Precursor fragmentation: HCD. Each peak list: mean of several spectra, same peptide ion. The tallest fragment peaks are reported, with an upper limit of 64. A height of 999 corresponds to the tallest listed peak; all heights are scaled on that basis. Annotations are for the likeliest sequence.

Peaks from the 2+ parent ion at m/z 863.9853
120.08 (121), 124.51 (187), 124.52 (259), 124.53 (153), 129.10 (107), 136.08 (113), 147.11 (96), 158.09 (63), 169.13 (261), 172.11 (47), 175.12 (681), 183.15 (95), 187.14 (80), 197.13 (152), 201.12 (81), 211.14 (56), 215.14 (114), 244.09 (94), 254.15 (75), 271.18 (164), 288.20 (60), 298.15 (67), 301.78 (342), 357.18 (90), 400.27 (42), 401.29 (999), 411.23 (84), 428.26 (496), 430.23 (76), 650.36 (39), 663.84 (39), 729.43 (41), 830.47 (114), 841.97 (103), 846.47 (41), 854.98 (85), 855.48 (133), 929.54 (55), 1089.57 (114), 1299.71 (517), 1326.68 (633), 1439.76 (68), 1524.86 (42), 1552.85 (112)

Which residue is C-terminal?
R, that is, arginine.

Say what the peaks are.
y(1) +R 175.12
y(2) +L 288.20
y(3) +I 401.29
y(7) 729.43
y(8) +T 830.47
y(9) +V 929.54
y(10) +C(+57.02) 1089.57
y(12) +PI 1299.71
y(12) 2+ 650.36
b(2) +LT 215.14
b(4) +GR 428.26
b(13) 1326.68
b(13) 2+ 663.84
b(14) +I 1439.76
b(15) +L 1552.85
y(1)-NH3 158.09
y(2)-NH3 271.18
b(2)-H2O 197.13
b(3)-H2O 254.15
b(4)-NH3 411.23
a(2) 187.14
a(4) 400.27
a(15) 1524.86
precursor-H2O 2+ 854.98
precursor-NH3 2+ 855.48
internal PI-CO 183.15
internal VT 201.12
internal PI 211.14

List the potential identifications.
LTGRPIC(+57.02)VTAAADILR
Confidence in the match: 99%

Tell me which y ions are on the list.
y1, y2, y3, y7, y8, y9, y10 and y12.

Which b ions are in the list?
b2, b4, b13, b14 and b15.

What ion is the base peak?
m/z: 401.29 | Ion: y(3) | Description: the last 3 residues (ILR), charge 1+

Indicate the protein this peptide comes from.
PhoH-like protein (ybeZ, P0A9K3), residues 49 to 64.